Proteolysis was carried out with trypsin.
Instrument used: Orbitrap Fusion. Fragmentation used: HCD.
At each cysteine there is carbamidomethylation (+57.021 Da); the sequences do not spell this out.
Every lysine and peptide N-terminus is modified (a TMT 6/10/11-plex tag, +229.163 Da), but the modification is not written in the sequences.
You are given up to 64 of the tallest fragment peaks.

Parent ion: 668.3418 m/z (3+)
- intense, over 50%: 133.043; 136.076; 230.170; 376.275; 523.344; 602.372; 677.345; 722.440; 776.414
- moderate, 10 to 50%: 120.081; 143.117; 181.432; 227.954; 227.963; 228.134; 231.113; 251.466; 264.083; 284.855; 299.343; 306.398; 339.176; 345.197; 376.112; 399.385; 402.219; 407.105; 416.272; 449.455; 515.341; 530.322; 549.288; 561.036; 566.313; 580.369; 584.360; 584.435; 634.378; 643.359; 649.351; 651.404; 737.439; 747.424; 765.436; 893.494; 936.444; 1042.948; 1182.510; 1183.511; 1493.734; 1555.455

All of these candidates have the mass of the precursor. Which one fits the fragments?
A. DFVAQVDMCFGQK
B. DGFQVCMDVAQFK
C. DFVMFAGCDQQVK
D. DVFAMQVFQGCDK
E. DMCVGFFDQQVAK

Result: B, DGFQVCMDVAQFK. Matched b and y ions: 2 for A, 11 for B, 2 for C, 2 for D and 2 for E.

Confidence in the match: 0.99
Marked peaks: imm. F at 120.081, imm. C(cam) at 133.043, internal QV at 228.134, tag ion at 230.170, b1 at 345.197, y1 at 376.275, b2 at 402.219, internal CMD at 407.105, y2 at 523.344, b3 at 549.288, y3-NH3 at 634.378, a4 at 649.351, y3 at 651.404, b4 at 677.345, y4 at 722.440, b5 at 776.414, b6 at 936.444, b8 at 1182.510, b8 13C at 1183.511